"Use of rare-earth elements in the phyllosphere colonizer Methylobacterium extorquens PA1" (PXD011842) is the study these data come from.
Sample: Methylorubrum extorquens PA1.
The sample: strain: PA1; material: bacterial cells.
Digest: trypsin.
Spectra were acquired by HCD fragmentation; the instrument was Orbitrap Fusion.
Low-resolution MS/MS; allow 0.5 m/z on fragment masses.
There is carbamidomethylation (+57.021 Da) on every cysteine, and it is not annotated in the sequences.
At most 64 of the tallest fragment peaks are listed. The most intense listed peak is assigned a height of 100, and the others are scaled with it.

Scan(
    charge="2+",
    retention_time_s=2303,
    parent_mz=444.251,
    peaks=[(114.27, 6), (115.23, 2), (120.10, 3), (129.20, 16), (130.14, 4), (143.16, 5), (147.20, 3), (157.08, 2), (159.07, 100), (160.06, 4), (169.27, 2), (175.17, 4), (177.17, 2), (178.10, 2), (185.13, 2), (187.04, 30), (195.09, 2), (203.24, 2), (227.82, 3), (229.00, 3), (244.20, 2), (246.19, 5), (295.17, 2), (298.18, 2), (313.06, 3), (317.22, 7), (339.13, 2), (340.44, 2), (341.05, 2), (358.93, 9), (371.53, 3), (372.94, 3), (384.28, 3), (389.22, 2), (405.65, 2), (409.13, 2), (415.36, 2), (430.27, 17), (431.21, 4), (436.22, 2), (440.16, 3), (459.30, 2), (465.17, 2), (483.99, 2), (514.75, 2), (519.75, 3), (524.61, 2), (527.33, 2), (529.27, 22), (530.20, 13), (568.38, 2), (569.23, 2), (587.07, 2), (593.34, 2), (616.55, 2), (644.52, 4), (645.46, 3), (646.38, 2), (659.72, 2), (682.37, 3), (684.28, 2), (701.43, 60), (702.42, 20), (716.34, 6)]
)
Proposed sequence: SVGDVLAAR, 99%
Modifications: none; Elemental formula: C37H66N12O13; Monoisotopic mass: 886.4872 Da; Intensity explained: 62%; Bonds covered: 6 of 8; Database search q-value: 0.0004; Source protein: Apolipoprotein A1/A4/E (KEC54_25680, A0AAX3WDI4); Taxon: Methylorubrum extorquens
Ion assignments: 175.17 = y1, 246.19 = y2, 317.22 = y3, 430.27 = y4, 529.27 = y5, 701.43 = y7, 187.04 = b2, 440.16 = b5-H2O, 159.07 = a2, 431.21 = y4+i, 702.42 = y7+i